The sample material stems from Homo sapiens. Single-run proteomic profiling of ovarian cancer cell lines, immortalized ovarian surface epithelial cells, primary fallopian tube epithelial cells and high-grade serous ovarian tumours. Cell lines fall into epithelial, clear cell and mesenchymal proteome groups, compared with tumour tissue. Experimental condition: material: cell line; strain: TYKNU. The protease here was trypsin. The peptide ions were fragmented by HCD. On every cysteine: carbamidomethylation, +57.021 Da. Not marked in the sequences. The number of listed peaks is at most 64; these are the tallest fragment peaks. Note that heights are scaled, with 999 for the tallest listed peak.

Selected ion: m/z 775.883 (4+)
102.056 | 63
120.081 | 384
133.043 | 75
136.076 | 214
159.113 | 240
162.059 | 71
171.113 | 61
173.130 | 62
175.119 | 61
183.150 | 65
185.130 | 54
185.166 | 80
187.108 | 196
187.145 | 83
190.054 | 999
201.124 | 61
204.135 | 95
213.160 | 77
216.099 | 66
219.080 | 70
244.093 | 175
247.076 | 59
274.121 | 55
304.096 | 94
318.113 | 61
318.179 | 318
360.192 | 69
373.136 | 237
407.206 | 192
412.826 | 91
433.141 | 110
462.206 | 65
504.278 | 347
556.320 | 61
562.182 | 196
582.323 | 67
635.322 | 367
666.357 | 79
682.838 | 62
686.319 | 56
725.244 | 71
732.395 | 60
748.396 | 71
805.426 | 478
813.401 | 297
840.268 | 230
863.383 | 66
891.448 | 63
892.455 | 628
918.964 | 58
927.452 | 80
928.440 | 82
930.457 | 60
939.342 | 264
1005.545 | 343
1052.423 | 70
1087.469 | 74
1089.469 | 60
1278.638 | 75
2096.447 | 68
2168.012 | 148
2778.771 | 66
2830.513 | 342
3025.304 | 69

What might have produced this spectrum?
[Acetyl]-M[Oxidation]NEEYDVIVLGTGLTECILSGIMSVNGK (near certain, 99%)

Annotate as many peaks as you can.
190.054	b1
892.455	y9
805.426	y8
635.322	y6
504.278	y5
1005.545	y10
318.179	y3
939.342	b7
373.136	int NEE
840.268	b6
136.076	immonium Y
187.108	y2-17
562.182	b4
244.093	int NE
433.141	b3
204.135	y2
304.096	b2
185.166	int VI-28
213.160	int VI
1278.638	y12
133.043	immonium C(cam)
748.396	y7
162.059	a1
725.244	b5
1052.423	b8
219.080	int MS
216.099	int GTG
102.056	immonium E
173.130	int LS-28
171.113	int LG
201.124	int LS
918.964	y18(2+)
274.121	int CI

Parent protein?
Rab GDP dissociation inhibitor beta (GDI2, P50395), residues 1 to 28.